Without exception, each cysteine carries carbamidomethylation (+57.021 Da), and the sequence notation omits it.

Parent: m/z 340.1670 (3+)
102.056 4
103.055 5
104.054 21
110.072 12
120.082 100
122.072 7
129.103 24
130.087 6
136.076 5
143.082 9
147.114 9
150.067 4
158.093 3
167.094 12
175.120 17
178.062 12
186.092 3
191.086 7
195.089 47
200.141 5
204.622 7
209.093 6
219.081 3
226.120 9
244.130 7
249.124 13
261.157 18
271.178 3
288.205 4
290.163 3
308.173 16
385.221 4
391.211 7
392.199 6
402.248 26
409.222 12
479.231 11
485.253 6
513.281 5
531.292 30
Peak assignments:
195.089 → b2
129.103 → y1-H2O
104.054 → imm M
261.157 → y2
308.173 → b3
110.072 → imm H
167.094 → a2
409.222 → b4
479.231 → y4
147.114 → y1
244.130 → y2-NH3
391.211 → b4-H2O
130.087 → y1-NH3
392.199 → y3
290.163 → b3-H2O
Suggested sequence: GHITMSMNK 99%
Mods: none; Share of listed intensity explained: 42%; Bond coverage: 7 of 8; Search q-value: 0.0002; Source protein: Small ribosomal subunit protein uS4m (CAALFM_CR04140WA, Q5A6Q6); Taxon: Candida albicans; Observed mass: 1017.479 Da; Residues the ladder does not order: G1-H2

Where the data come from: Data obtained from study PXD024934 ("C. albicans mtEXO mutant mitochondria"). Sample species: Candida albicans. Experimental condition: material: isolated mitochondria; extract: FASP trypsin digest. Digestion: trypsin. Run on LTQ Orbitrap Elite, fragmented with HCD.